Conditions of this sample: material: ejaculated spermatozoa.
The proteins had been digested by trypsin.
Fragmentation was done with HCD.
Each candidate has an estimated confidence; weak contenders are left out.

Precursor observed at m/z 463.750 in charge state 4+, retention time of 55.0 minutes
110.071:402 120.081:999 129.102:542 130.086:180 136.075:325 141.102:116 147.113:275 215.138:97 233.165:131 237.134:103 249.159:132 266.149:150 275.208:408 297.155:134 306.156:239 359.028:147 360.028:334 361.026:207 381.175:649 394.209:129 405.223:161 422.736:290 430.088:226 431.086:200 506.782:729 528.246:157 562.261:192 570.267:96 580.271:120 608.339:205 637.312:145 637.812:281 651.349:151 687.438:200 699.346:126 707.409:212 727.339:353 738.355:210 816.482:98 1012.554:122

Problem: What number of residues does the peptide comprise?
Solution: 17 amino acid residues.

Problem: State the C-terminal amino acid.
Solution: Lysine (K)

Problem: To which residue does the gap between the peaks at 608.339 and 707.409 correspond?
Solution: Subtraction gives 99.070, which matches the residue mass of valine (V) (99.068).

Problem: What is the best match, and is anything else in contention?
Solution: QAPPADFIPAHVAFDKK (0.99)

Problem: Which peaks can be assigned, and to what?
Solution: 110.071 (H immonium); 120.081 (F immonium); 129.102 (y1-18); 130.086 (y1-17); 147.113 (y1); 237.134 (HV internal); 266.149 (APP internal); 275.208 (y2); 297.155 (b3); 306.156 (PAH internal); 381.175 (PPAD internal); 394.209 (b4); 405.223 (PAHV internal); 422.736 (y7^2); 506.782 (y9^2); 528.246 (PPADF internal); 562.261 (b6-18); 580.271 (b6); 608.339 (y5); 699.346 (a7); 707.409 (y6); 727.339 (b7); 1012.554 (y9)

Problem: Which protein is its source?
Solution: EF-hand domain-containing protein 1 (EFHC1, Q5JVL4), residues 79 to 95.

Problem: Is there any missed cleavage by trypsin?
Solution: Yes, 1: after K16.

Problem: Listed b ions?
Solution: b3, b4, b6 and b7.